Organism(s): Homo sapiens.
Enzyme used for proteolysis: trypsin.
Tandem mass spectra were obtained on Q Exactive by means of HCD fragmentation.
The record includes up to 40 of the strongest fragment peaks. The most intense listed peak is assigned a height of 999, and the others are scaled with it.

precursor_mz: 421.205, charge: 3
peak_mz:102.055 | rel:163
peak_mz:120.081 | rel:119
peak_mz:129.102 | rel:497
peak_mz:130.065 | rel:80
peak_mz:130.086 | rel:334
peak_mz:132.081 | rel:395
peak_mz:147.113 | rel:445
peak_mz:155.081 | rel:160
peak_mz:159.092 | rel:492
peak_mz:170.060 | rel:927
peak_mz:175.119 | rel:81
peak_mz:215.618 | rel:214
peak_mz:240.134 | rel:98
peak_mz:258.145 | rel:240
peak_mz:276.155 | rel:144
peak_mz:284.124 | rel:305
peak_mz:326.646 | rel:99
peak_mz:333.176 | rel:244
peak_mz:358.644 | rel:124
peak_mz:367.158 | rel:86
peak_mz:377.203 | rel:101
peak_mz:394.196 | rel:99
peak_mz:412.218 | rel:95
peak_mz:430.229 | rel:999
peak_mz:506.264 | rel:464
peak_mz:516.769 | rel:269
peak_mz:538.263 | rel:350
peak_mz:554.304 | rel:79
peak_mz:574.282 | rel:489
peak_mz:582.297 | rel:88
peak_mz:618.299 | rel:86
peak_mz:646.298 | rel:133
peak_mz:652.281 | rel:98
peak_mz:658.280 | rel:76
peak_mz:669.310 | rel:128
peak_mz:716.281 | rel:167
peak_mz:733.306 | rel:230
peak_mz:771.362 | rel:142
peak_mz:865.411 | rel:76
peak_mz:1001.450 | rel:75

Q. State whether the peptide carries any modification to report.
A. Yes, list oxidation on M2.

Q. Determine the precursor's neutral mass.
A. Using (m/z − 1.00728) × 3, the mass is 1260.593 Da.

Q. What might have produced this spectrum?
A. WM(ox)RENVPGEK
Posterior probability: 99%

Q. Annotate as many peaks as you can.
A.
imm E	102.06
y1-H2O	129.10
y1-NH3	130.09
y1	147.11
int(PG)	155.08
imm W	159.09
y4²⁺	215.62
y2-H2O	258.15
y2	276.16
int(PGE)	284.12
y3	333.18
b5-NH3²⁺	358.64
b5²⁺	367.16
y4-H2O	412.22
y4	430.23
y9-CH4SO²⁺	506.26
y9²⁺	538.26
b5-CH4SO	669.31
b5-NH3	716.28
b5	733.31

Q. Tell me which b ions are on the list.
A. b5.

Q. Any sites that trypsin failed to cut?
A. The count is 1, after R3.

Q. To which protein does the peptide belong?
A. SH3 domain-binding glutamic acid-rich protein (SH3BGR, P55822), residues 111 to 120.

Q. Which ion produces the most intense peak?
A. Assignment for m/z 430.229: y4, i.e. the last 4 residues (PGEK), charge 1+.